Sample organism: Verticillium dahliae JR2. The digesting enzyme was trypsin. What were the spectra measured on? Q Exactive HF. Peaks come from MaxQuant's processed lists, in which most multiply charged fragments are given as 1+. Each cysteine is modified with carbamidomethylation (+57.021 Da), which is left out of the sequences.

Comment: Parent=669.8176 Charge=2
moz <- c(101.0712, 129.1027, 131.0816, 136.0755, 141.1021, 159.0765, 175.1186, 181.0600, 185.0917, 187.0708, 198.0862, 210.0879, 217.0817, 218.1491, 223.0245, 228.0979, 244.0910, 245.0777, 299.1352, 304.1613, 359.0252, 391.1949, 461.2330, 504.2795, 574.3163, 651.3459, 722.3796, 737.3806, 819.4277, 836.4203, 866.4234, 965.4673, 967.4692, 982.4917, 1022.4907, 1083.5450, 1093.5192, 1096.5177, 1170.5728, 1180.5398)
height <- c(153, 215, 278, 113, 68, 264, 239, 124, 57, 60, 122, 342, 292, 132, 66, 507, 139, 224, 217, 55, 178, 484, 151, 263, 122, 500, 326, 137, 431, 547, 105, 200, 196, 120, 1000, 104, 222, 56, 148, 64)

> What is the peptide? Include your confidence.
ASSAGENAFISER
Confidence in the match: confident

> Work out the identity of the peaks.
131.08: a2
159.08: b2
175.12: y1
187.07: internal GE
217.08: internal SE
228.10: b3-18
244.09: internal EN
299.14: b4-18
304.16: y2
391.19: y3
504.28: y4
651.35: y5
722.38: y6
836.42: y7
965.47: y8
1022.49: y9
1093.52: y10
1180.54: y11

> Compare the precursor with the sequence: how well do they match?
Calculation gives m/z 669.8179, hence an error of -0.4 ppm.

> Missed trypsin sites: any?
No site was missed.

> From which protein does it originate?
Cytochrome c oxidase subunit 13, mitochondrial (BJF96_g8709, A0A2J8CQI8), residues 27 to 39.